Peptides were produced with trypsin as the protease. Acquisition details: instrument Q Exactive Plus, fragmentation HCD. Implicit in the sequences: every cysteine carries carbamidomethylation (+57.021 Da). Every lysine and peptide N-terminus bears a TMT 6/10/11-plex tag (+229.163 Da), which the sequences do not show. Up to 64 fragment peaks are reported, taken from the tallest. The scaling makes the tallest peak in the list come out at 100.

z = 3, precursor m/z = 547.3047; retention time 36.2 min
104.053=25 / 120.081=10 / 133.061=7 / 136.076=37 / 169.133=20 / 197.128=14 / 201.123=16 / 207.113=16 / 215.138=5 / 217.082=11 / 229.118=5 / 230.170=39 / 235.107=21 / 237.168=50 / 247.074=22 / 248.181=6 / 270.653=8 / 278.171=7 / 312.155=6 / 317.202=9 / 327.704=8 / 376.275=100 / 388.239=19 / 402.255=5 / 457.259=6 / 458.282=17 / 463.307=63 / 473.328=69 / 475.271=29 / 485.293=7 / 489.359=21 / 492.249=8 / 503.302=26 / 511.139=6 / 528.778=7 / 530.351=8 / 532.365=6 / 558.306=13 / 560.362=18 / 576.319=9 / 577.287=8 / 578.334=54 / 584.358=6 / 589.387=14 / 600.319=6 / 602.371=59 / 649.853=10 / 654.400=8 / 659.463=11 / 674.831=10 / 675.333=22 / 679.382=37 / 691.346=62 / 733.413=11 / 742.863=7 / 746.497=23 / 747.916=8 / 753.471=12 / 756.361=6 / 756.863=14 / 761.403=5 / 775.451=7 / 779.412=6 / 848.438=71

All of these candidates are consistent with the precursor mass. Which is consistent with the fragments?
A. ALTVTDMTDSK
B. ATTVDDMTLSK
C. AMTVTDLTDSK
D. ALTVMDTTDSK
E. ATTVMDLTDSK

E, i.e. ATTVMDLTDSK. b and y ions matched to peaks: 4 for A, 5 for B, 6 for C, 4 for D and 9 for E.

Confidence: near certain
Fragment matches: 104.05 = Imm-M, 230.17 = tag ion, 376.28 = y1, 402.26 = b2, 463.31 = y2, 485.29 = b3-H2O, 503.30 = b3, 578.33 = y3, 584.36 = b4-H2O, 602.37 = b4, 679.38 = y4, 733.41 = b5, 848.44 = b6